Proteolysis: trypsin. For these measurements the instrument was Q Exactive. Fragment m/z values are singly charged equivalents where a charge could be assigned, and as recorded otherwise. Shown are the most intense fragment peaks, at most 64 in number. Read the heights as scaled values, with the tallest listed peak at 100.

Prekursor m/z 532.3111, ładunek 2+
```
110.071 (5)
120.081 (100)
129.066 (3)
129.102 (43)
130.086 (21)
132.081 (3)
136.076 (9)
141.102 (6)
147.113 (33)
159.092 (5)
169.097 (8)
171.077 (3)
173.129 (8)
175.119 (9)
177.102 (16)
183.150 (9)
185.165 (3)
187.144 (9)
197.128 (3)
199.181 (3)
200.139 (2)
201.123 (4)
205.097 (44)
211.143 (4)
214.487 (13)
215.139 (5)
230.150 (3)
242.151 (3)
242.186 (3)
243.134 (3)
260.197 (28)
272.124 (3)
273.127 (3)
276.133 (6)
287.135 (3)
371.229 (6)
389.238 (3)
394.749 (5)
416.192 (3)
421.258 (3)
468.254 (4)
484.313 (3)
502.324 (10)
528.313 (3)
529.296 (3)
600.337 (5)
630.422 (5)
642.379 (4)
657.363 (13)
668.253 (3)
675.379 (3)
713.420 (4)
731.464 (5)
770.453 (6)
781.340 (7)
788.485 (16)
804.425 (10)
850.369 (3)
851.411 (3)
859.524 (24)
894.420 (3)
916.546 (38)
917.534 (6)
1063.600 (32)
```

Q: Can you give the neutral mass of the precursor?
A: 1062.608 Da, the result of (m/z minus 1.00728) times 2.

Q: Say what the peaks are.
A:
* 120.081 = Imm-F
* 129.066 = internal GA
* 129.102 = y1-H2O
* 130.086 = y1-NH3
* 147.113 = y1
* 177.102 = a2
* 205.097 = b2
* 215.139 = internal LE-CO
* 230.150 = internal TK
* 242.186 = y2-H2O
* 243.134 = internal LE
* 260.197 = y2
* 276.133 = b3
* 287.135 = internal GAGT
* 371.229 = y3-H2O
* 389.238 = y3
* 394.749 = y7++
* 416.192 = b5-H2O
* 421.258 = y8-H2O++
* 484.313 = y4-H2O
* 502.324 = y4
* 630.422 = y5
* 657.363 = b7-H2O
* 675.379 = b7
* 731.464 = y6
* 788.485 = y7
* 804.425 = b8
* 859.524 = y8
* 916.546 = y9
* 917.534 = y9 13C
* 1063.600 = precursor

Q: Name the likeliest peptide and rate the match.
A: FGAGTKLELK 0.90; FGAGTKLEIK 0.10
Mass alone cannot separate the I and L versions.